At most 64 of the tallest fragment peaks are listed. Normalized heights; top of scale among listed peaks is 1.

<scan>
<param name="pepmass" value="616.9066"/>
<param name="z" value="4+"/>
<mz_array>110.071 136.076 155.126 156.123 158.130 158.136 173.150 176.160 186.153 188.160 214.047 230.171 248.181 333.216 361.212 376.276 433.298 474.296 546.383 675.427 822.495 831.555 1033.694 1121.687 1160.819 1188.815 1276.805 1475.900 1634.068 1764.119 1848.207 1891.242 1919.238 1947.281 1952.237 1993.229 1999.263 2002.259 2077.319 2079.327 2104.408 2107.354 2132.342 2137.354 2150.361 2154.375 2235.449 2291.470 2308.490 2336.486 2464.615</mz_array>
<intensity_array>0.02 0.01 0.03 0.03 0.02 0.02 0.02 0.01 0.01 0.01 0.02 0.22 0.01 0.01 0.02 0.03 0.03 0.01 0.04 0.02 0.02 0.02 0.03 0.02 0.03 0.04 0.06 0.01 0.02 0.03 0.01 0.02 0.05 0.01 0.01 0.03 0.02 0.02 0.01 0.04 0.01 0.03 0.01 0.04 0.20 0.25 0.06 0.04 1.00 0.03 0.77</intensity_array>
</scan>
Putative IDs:
- [TMT6plex]-MLK[TMT6plex]K[TMT6plex]PK[TMT6plex]FELGK[TMT6plex] (90%)
Bonds covered: 9 of 10 | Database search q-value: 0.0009 | From protein: Small ribosomal subunit protein eS1 (RPS3A, P61247) | Neutral mass: 2463.597 Da | Residues the ladder does not order: P5-K6
Matched peaks: {"2464.615": "p", "230.171": "whole tag", "1276.805": "y(7)", "1919.238": "b(8)", "1188.815": "b(4)", "546.383": "y(3)", "433.298": "y(2)", "376.276": "y(1)", "1160.819": "a(4)", "361.212": "b(1)", "675.427": "y(4)", "1634.068": "y(8)", "1891.242": "a(8)", "831.555": "b(3)", "822.495": "y(5)", "2104.408": "y(10)", "474.296": "b(2)", "333.216": "a(1)"}

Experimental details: The material is from Homo sapiens. Digestion was done with trypsin. Instrument of acquisition: Q Exactive HF-X. Multiply charged fragments may be listed at their singly charged m/z, since the data were charge-deconvoluted.